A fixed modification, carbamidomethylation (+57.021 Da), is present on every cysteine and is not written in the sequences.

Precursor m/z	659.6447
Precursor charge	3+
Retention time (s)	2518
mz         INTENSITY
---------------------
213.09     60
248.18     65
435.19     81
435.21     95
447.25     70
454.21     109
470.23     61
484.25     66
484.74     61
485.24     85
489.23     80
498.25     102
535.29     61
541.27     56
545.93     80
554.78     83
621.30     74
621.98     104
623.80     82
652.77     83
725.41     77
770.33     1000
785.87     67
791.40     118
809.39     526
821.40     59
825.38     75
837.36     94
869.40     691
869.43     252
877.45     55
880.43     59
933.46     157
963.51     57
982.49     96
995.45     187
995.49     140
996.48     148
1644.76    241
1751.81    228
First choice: AVLHEDGSWLVDDYETK
Match confidence: 0.90
Runners-up: none found
Molecular formula: C88H129N21O31
Matched intensity: 45%
Precursor neutral mass: 1975.912 Da
Order not shown by the fragments: A1-S8, D12-K17
Ions assigned: 435.21 y7 2+, 489.23 b9-H2O 2+, 498.25 b9 2+, 554.78 b10 2+, 770.33 y6, 809.39 b8, 869.40 y7, 982.49 y8

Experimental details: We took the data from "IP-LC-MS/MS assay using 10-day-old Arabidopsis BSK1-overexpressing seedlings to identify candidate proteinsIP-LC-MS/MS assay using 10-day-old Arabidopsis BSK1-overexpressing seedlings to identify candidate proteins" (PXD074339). The sample under study is from Arabidopsis thaliana. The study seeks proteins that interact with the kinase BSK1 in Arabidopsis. Sample details: material: seedlings; time: 10 days; extract: anti-GFP immunoprecipitation. The digestion used trypsin. The peptide ions were fragmented by CID; the mass spectrometer was timsTOF Pro.